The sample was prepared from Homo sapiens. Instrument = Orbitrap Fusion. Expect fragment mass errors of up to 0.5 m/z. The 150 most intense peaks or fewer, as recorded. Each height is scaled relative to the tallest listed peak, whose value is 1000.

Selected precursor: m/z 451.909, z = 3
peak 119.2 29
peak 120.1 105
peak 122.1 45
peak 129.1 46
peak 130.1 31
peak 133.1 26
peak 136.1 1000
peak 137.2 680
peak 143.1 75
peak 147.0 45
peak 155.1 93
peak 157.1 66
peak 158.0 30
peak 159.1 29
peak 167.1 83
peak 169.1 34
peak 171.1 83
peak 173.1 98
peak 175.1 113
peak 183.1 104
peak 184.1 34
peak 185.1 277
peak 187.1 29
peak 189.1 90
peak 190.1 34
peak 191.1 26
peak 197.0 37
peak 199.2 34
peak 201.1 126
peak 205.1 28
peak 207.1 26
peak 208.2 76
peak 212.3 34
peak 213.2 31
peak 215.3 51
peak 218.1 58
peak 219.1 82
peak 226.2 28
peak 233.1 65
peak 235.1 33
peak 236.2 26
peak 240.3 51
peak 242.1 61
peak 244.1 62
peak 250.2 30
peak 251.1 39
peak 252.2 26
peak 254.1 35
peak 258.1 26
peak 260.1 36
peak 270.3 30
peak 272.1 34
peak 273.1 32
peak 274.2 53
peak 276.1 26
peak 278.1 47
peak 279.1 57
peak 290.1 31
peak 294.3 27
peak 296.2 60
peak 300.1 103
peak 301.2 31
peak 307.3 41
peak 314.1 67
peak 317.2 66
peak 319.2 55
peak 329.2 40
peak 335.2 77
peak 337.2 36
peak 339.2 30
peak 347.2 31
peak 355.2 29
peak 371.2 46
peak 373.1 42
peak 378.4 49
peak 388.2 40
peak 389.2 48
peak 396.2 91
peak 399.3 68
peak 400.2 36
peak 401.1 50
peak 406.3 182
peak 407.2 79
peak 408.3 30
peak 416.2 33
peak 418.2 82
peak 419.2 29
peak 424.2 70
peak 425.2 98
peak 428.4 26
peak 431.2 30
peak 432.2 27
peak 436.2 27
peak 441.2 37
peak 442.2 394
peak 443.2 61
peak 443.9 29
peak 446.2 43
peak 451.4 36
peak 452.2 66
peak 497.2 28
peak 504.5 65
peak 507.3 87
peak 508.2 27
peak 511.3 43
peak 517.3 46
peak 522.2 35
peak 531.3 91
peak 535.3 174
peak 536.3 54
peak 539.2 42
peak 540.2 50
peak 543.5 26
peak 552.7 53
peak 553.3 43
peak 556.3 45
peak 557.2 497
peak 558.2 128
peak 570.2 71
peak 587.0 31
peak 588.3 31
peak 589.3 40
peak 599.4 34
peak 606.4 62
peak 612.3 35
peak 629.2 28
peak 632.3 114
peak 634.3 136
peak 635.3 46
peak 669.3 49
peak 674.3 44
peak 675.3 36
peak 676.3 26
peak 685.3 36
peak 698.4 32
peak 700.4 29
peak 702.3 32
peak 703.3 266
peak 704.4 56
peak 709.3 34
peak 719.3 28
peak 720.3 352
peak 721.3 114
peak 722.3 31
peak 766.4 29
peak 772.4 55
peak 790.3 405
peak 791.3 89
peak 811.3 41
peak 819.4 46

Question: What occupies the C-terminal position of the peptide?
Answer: The residue is arginine (R).

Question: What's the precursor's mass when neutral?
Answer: Mass (neutral) 1352.705 Da, computed as (m/z − 1.00728) × 3.

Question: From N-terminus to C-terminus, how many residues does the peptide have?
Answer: A total of 11 residues.

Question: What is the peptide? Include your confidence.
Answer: K(+8)VVAEVYDQER(+10)
Reliability: 0.99

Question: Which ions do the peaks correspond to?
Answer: 136.1 [immonium Y], 167.1 [y1-H2O], 185.1 [y1], 219.1 [b2-NH3], 314.1 [y2], 335.2 [b3], 406.3 [b4], 425.2 [y3-NH3], 442.2 [y3], 443.2 [y3 M+1], 535.3 [b5], 536.3 [b5 M+1], 557.2 [y4], 558.2 [y4 M+1], 634.3 [b6], 635.3 [b6 M+1], 720.3 [y5], 721.3 [y5 M+1], 819.4 [y6]

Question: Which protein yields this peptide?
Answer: Poly(U)-binding-splicing factor PUF60 (PUF60, Q9UHX1), residues 541 to 551.

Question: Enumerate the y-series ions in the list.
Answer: y1, y2, y3, y4, y5 and y6.

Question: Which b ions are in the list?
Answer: b3, b4, b5 and b6.